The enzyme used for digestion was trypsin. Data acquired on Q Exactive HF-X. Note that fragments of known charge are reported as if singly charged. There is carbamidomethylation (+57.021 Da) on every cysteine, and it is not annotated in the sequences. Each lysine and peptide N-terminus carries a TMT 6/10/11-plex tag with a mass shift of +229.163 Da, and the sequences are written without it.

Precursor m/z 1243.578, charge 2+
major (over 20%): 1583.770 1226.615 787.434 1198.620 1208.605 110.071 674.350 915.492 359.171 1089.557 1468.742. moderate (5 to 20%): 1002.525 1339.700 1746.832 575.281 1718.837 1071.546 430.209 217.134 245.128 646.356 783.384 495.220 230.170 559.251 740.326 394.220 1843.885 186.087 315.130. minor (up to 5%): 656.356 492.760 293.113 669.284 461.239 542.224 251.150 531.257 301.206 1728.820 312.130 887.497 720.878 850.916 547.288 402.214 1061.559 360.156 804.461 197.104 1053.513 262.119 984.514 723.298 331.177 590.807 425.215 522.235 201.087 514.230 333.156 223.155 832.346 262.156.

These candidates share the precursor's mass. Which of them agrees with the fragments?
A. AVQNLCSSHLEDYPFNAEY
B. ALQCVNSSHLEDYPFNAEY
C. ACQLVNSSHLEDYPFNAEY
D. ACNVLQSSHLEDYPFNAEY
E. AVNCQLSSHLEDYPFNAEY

Candidate D. Matching b and y ions: 11 for A, 11 for B, 12 for C, 15 for D and 12 for E.

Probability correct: 99%
Fragment matches: {"y6": 740.326, "b1": 301.206, "b2": 461.239, "b3": 575.281, "b4": 674.350, "b5": 787.434, "b6": 915.492, "b7": 1002.525, "b8": 1089.557, "b9": 1226.615, "b10": 1339.700, "b11": 1468.742, "b12": 1583.770, "b13": 1746.832, "b14": 1843.885, "y2-H2O": 293.113, "y6-NH3": 723.298, "b7-H2O": 984.514, "b8-H2O": 1071.546, "b9-H2O": 1208.605, "b12-H2O^2+": 783.384, "b13-H2O": 1728.820, "a3": 547.288, "a4": 646.356, "a6": 887.497, "a8": 1061.559, "a9": 1198.620, "a13": 1718.837, "internal-NA": 186.087, "internal-AE": 201.087, "internal-PF-CO": 217.134, "internal-HL-CO": 223.155, "internal-PF": 245.128, "internal-HL": 251.150, "internal-FN": 262.119, "internal-SSH": 312.130, "internal-NAE": 315.130, "internal-FNA": 333.156, "internal-PFN": 359.171, "internal-SSHL": 425.215, "internal-PFNA": 430.209, "internal-HLED": 495.220, "internal-YPFN": 522.235, "internal-PFNAE": 559.251, "imm(H)": 110.071, "whole tag": 230.170}